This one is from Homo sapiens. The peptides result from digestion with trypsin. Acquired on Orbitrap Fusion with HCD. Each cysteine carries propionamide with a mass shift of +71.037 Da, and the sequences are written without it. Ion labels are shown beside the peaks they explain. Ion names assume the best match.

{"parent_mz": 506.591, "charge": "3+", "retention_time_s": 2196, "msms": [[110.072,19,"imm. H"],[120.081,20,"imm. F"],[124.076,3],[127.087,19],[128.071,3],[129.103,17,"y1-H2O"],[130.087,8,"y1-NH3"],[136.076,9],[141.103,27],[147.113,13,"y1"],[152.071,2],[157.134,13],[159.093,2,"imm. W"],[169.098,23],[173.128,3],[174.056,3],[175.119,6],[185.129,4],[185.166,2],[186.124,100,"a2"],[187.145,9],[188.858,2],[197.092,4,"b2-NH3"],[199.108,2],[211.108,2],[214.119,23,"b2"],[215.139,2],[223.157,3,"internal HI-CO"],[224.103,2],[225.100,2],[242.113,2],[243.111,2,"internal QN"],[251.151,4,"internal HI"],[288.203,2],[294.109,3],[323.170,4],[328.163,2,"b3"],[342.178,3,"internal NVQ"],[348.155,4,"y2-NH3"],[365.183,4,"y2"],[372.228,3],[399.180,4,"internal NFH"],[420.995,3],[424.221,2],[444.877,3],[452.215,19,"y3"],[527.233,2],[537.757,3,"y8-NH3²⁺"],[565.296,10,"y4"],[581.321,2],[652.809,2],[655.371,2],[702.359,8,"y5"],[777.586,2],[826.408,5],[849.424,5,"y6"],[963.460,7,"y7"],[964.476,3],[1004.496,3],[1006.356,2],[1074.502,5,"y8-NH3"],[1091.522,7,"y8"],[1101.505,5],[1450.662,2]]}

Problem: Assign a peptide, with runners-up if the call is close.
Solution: {"NVNVQNFHISW(diox)K": "fairly confident"}

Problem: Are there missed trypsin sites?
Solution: Missed sites: 0.

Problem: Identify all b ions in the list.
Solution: b2 and b3.

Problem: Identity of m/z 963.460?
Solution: mz=963.460; ion=y7; description=the last 7 residues (NFHISWK), charge 1+

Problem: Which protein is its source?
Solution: Alpha-actinin-4 (ACTN4, O43707), residues 182 to 193.